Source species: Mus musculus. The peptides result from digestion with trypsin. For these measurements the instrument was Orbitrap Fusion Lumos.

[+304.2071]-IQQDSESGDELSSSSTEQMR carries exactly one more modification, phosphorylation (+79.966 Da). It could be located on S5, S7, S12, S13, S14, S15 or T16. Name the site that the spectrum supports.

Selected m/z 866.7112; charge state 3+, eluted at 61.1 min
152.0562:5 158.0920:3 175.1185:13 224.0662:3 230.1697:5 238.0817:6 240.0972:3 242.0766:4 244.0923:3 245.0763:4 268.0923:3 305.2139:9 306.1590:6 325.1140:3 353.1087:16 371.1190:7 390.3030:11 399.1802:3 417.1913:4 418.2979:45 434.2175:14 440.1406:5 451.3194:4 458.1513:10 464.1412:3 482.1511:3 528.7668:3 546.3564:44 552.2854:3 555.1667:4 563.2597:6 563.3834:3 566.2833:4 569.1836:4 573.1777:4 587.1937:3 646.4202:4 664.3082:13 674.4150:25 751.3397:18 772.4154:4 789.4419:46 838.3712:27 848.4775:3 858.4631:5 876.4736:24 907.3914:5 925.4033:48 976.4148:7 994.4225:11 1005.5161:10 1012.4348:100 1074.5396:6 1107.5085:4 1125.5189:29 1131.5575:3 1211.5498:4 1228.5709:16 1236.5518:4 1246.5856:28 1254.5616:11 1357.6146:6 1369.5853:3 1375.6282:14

So it is S7: [+304.2071]-IQQDSES[+79.9663]GDELSSSSTEQMR. Judged by b5 at 876.4736 and b6 at 1005.5161, the fit is to S7 and not to S5. y9 at 1012.4348, y10 at 1125.5189 and y11 at 1254.5616 will fit S7 but will not fit S12. Fits S7, not S13: y8 at 925.4033, y9 at 1012.4348 and y10 at 1125.5189.

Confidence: 0.99
Annotation: y1-NH3 (158.0920); y1 (175.1185); int QD (244.0923); int DE (245.0763); cleaved tag (305.2139); y2 (306.1590); a1 (390.3030); y3-NH3 (417.1913); b1 (418.2979); y3 (434.2175); b2 (546.3564); y4 (563.2597); a3 (646.4202); y5 (664.3082); b3 (674.4150); y6 (751.3397); b4-NH3 (772.4154); b4 (789.4419); y7 (838.3712); a5 (848.4775); b5-H2O (858.4631); b5 (876.4736); y8-H2O (907.3914); y8 (925.4033); y9-H2O (994.4225); b6 (1005.5161); y9 (1012.4348); b7-H3PO4 (1074.5396); y10-H2O (1107.5085); y10 (1125.5189); b8-H3PO4 (1131.5575); y11-H2O (1236.5518); b9-H3PO4 (1246.5856); y11 (1254.5616); y12 (1369.5853); b10-H3PO4 (1375.6282)